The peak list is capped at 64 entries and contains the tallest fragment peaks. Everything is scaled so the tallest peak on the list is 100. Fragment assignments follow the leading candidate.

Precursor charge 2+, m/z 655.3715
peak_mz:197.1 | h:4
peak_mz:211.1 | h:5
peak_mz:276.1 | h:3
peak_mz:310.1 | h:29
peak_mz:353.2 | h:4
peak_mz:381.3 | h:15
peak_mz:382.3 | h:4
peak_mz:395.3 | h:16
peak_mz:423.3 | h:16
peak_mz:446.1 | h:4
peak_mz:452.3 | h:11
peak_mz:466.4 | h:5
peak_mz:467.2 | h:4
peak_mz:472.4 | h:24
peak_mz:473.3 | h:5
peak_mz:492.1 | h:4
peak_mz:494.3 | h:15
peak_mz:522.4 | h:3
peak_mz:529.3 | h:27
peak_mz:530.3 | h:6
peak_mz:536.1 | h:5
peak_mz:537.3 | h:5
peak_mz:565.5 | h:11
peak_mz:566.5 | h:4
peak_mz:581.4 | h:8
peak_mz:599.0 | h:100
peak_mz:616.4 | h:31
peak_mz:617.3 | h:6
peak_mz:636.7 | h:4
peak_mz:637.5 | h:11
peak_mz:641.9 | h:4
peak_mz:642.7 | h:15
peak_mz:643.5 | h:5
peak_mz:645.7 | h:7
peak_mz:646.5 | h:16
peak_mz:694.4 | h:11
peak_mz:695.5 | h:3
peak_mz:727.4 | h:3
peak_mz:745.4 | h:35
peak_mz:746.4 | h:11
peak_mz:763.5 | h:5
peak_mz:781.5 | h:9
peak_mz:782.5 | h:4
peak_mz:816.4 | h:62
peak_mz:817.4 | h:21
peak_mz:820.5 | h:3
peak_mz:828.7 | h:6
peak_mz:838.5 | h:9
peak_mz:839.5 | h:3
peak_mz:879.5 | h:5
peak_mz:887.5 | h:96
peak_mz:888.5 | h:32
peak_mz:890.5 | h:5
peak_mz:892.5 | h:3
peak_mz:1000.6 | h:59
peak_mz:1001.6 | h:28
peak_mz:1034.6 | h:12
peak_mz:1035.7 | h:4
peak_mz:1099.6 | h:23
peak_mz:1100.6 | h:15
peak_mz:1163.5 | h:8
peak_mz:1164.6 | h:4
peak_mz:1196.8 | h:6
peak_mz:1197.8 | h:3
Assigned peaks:
- y2 +EK, 276.1
- y4 +PV, 472.4
- y5 +G, 529.3
- y6 +S, 616.4
- y7 +E, 745.4
- y8 +A, 816.4
- y9 +A, 887.5
- y10 +I, 1000.6
- y11 +V, 1099.6
- y12 +P, 1196.8
- y12(2+), 599.0
- b2 +IP, 211.1
- b3 +V, 310.1
- b4 +I, 423.3
- b5 +A, 494.3
- b6 +A, 565.5
- b7 +E, 694.4
- b8 +S, 781.5
- b9 +G, 838.5
- b11 +PV, 1034.6
- b12 +E, 1163.5
- y7-H2O, 727.4
- b8-H2O, 763.5
- b9-H2O, 820.5
- a4, 395.3
- a5, 466.4
- prec-H2O(2+), 646.5
- y4+i, 473.3
- y5+i, 530.3
- b6+i, 566.5
- y6+i, 617.3
- b7+i, 695.5
- y7+i, 746.4
- b8+i, 782.5
- y8+i, 817.4
- b9+i, 839.5
- y9+i, 888.5
- y10+i, 1001.6
- b11+i, 1035.7
- y11+i, 1100.6
- b12+i, 1164.6
- y12+i, 1197.8
Candidate: IPVIAAESGPVEK (99%)
Molecular formula: C59H100N14O19 | Theoretical neutral mass: 1308.7289 Da | Intensity explained: 85% | Bonds covered: 11 of 12 | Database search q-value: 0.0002 | From protein: ABC-type transport system, sugar-family extracellular solute-binding protein (CD630_08730, Q18A65) | Species: Clostridioides difficile | Observed mass: 1308.728 Da | Residues the ladder does not order: P10-V11

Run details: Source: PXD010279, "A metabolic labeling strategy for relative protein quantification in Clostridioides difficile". Sample: Clostridioides difficile 630. Recorded for this sample: strain: 630Δerm; material: cells; extract: cytosolic protein fraction; medium: brain heart infusion (BHI) complex medium; time: late exponential phase; internal standard: 15N-labelled cells grown on 15N-CDCM. The sample was digested using trypsin. Run on LTQ Orbitrap Velos, fragmented with CID. Low-resolution MS/MS; allow 0.5 m/z on fragment masses.